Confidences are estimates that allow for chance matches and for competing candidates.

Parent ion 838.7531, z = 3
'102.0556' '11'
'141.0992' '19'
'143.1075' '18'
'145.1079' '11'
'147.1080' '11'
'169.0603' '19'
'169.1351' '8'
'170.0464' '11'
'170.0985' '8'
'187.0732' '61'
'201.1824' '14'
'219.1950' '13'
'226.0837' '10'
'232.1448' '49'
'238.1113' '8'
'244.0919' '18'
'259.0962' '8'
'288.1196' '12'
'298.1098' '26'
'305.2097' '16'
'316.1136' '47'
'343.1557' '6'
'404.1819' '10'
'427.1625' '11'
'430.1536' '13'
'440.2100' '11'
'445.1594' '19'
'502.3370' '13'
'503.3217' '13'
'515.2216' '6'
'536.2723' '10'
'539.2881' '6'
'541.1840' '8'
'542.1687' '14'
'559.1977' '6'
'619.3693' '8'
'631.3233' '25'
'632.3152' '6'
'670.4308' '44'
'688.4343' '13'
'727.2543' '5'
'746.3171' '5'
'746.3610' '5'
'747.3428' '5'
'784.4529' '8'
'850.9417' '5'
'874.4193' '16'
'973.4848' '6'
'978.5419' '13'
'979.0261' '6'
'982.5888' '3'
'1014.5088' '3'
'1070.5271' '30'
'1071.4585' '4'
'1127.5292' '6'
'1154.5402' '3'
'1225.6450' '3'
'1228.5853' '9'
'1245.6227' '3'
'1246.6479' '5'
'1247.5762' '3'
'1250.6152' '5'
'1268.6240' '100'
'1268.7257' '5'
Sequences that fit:
#1 (+42.01)-SGEENPASK(+304.21)PTPVQDVQGDGR, secure, 99%
Modified residues: acetylation on the N-terminus and an iTRAQ 8-plex tag on K9
Elemental formula: C97[13C]7H168N31[15N]O40
Calculated monoisotopic mass: 2513.2301 Da
Share of listed intensity explained: 59%
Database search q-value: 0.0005
Protein match: Platelet-activating factor acetylhydrolase IB subunit alpha1 (PAFAH1B3, Q15102)
Organism: Homo sapiens
Residues whose order the peaks leave open: S1-G2, P6-K9, P10-T11, V16-Q17, G18-D19, G20-R21
Interpreted peaks:
- y(2), 232.1448
- y(4), 404.1819
- y(6), 631.3233
- y(7), 746.3610
- y(8), 874.4193
- y(9), 973.4848
- y(10), 1070.5271
- y(12), 1268.6240
- y(16)²⁺, 978.5419
- b(2), 187.0732
- b(3), 316.1136
- b(4), 445.1594
- b(5), 559.1977
- b(9), 1246.6479
- y(5)-NH3, 515.2216
- y(11)-NH3, 1154.5402
- y(12)-H2O, 1250.6152
- b(2)-H2O, 169.0603
- b(3)-H2O, 298.1098
- b(5)-H2O, 541.1840
- b(5)-NH3, 542.1687
- a(1), 102.0556
- a(3), 288.1196
- internal EE, 259.0962
- internal PVQDV, 539.2881
- internal PASK(+304.21), 688.4343

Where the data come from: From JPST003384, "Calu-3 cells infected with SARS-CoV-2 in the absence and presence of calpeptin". Origin (species): Homo sapiens. The proteins underwent trypsin digestion. Run on TripleTOF 5600.